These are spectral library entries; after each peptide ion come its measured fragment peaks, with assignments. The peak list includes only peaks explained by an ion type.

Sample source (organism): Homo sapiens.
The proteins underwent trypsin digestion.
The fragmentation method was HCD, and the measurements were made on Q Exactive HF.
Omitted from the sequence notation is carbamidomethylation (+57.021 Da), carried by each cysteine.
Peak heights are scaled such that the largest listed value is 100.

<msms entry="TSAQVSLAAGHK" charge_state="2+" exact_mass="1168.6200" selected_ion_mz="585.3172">
<mz_array>129.102 130.086 147.113 161.092 171.076 189.087 200.103 242.113 284.171 287.135 341.194 388.182 412.230 446.754 447.246 483.268 596.354 683.383 782.452 893.482 910.506 981.552</mz_array>
<intensity_array>51.8 19.5 39.0 22.2 34.8 34.5 32.3 29.6 10.7 9.8 15.2 22.2 16.8 9.6 12.4 21.9 14.7 100.0 77.5 16.2 21.0 16.2</intensity_array>
<label>"y1-H2O" "y1-NH3" "y1" "a2" "b2-H2O" "b2" "internal AAG" "b3-H2O" "y2" "internal SAQ" "y3" "b4" "y4" "y9-H2O 2+" "y9-NH3 2+" "y5" "y6" "y7" "y8" "y9-NH3" "y9" "y10"</label>
</msms>
Match confidence: 0.99